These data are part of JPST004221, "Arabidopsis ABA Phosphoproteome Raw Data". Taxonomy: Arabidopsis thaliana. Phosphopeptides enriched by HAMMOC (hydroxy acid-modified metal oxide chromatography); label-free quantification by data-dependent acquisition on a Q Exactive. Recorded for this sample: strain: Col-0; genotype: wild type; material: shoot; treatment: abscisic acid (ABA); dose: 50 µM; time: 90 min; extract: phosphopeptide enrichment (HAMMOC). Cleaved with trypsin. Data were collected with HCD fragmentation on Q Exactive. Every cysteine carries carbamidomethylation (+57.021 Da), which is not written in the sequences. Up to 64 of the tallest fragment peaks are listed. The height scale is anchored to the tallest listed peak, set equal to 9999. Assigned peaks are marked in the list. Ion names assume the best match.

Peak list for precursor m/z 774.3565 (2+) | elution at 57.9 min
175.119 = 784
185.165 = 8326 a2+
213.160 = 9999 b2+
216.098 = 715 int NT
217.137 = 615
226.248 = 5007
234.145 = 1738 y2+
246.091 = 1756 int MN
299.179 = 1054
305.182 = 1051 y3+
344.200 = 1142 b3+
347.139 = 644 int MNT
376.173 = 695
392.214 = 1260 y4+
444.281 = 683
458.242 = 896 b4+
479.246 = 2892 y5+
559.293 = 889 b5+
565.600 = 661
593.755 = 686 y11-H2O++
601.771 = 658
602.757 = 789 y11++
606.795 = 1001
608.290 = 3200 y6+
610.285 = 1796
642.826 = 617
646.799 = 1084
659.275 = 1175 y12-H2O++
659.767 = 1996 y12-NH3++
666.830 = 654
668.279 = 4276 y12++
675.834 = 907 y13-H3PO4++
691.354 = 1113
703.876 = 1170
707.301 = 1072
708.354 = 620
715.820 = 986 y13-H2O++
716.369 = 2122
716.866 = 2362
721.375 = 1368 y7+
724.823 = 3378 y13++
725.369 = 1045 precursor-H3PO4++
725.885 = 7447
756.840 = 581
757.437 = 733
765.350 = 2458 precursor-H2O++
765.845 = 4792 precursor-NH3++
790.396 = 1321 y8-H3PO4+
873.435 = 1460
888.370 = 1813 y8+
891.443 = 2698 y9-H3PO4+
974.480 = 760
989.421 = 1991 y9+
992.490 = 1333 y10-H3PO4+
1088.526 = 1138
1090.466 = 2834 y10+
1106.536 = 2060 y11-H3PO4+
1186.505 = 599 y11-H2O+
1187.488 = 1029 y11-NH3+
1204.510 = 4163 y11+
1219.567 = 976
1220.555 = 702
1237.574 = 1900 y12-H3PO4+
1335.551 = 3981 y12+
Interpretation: VLMNTTS[Phospho]IESSASK
Estimated probability: 99%
Runners-up: n/a
PTMs: phosphorylation on S7
Molecular formula: C60H107N16O27PS
Calculated mass: 1546.6950 Da
Explained intensity: 69%
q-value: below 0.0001